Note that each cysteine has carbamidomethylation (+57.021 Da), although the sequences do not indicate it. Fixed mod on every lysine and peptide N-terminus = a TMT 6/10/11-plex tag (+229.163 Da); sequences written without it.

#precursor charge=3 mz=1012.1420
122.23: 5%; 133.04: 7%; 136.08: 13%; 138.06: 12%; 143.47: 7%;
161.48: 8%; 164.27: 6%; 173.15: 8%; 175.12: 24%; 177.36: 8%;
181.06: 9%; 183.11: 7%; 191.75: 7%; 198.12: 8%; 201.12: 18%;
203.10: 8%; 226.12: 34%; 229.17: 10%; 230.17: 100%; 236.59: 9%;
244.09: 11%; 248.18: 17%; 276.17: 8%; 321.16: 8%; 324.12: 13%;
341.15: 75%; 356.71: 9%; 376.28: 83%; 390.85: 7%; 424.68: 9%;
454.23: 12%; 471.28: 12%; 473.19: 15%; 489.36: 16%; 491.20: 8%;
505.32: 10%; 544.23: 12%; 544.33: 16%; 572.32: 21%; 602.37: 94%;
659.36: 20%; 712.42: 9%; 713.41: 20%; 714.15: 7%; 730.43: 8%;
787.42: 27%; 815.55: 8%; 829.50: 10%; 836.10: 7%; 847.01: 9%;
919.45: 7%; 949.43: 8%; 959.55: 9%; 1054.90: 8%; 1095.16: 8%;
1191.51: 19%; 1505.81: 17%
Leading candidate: PSGTSQCEDGSAGCPQDLEVQPEK
Estimated confidence: good, 90%
Calculated monoisotopic mass: 3033.4061 Da
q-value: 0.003
From protein: Cystathionine beta-synthase (Cbs, P32232)
Protein positions: 2-25
Protein's organism: Rattus norvegicus
Precursor neutral mass: 3033.404 Da
Order not fixed by the main ion series: P1-G3, C7-D9, G10-E19
Peak annotations: 133.04 -> imm(C(cam)); 230.17 -> tag ion; 341.15 -> int. PQD; 356.71 -> y4-18^2; 376.28 -> y1; 454.23 -> int. PQDL; 471.28 -> b3; 505.32 -> y2; 544.33 -> a4; 572.32 -> b4; 602.37 -> y3; 659.36 -> b5; 712.42 -> y4-18; 713.41 -> y4-17; 730.43 -> y4; 787.42 -> b6; 829.50 -> y5; 1191.51 -> b9

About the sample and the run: The sample comes from Rattus norvegicus. Conditions of this sample: material: whole brain. The peptides come from proteins digested with trypsin. Measured on Orbitrap Fusion (HCD).